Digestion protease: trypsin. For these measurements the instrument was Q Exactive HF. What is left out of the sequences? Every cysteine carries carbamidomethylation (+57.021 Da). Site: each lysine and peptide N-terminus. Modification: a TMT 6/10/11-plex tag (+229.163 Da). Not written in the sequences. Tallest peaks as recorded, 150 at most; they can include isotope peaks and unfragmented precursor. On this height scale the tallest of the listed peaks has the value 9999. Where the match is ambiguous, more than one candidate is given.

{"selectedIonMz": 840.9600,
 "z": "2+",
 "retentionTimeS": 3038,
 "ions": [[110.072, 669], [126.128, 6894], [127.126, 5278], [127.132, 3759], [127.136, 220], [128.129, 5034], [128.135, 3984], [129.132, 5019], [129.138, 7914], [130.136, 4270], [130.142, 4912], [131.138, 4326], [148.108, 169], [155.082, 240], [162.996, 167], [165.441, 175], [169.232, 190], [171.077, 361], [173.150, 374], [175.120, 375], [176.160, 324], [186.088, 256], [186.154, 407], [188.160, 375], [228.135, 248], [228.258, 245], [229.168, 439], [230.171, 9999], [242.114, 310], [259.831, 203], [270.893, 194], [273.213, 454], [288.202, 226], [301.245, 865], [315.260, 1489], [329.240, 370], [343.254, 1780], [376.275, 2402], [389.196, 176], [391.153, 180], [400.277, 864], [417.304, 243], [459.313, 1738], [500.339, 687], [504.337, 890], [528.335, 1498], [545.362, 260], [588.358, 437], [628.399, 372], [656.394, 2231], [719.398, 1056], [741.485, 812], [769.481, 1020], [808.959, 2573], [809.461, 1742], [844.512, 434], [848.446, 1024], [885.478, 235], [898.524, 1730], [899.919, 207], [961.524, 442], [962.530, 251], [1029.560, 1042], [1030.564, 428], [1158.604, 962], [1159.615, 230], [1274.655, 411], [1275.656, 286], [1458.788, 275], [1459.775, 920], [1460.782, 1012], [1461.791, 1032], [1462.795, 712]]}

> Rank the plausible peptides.
IGQQIEMEM[+15.9949]K, 0.99

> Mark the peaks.
126.128 reporter ion, 127.126 reporter ion, 127.132 reporter ion, 127.136 reporter ion, 128.129 reporter ion, 128.135 reporter ion, 129.132 reporter ion, 129.138 reporter ion, 130.136 reporter ion, 130.142 reporter ion, 131.138 reporter ion, 230.171 cleaved tag, 315.260 a1+, 343.254 b1+, 376.275 y1+, 400.277 b2+, 459.313 y2-CH4SO+, 500.339 a3+, 528.335 b3+, 588.358 y3-CH4SO+, 628.399 a4+, 656.394 b4+, 719.398 y4-CH4SO+, 741.485 a5+, 769.481 b5+, 808.959 precursor-CH4SO++, 809.461 precursor-CH4SO++ isotope, 848.446 y5-CH4SO+, 898.524 b6+, 961.524 y6-CH4SO+, 962.530 y6-CH4SO+ isotope, 1029.560 b7+, 1030.564 b7+ isotope, 1158.604 b8+, 1159.615 b8+ isotope

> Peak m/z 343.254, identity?
The identity of the m/z 343.254 peak is b1+: the first residue (I), charge 1+.

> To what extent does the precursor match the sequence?
The theoretical m/z is 840.9569, which gives an error of +3.7 ppm.